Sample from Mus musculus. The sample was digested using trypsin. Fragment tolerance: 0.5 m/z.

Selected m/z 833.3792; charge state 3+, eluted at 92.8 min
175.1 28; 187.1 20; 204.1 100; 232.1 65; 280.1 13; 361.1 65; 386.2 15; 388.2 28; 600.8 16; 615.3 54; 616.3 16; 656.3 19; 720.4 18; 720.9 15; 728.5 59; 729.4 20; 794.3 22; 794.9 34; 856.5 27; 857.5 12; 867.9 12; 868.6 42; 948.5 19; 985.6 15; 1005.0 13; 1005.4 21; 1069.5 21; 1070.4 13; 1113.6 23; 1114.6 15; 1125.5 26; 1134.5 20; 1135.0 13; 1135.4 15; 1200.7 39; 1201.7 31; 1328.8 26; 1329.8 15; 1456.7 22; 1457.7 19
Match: C(cam)AEENC(cam)FMQQSQEKINLNVR
How sure: secure
Monoisotopic mass: 2497.1148 Da
Precursor mass error: +0.4 ppm
Matched intensity: 76%
Protein: Complement C3 (C3, P01027)
Protein positions: 1513-1532
Species: Mus musculus
Neutral mass: 2497.116 Da
Peak assignments:
204.1  a2+
361.1  b3+
232.1  b2+
728.5  y6+
615.3  y5+
1200.7  y10+
1201.7  y10+ M+1
388.2  y3+
175.1  y1+
856.5  y7+
1328.8  y11+
1113.6  y9+
794.3  y13++
1456.7  y12+
1005.4  y16++
1069.5  y17++
729.4  y6+ M+1
1134.5  y18++
1457.7  y12+ M+1
720.4  y12-NH3++ or y12-H2O++
600.8  y10++
616.3  y5+ M+1
1329.8  y11+ M+1
985.6  y8+
1114.6  y9+ M+1
857.5  y7+ M+1
867.9  y14++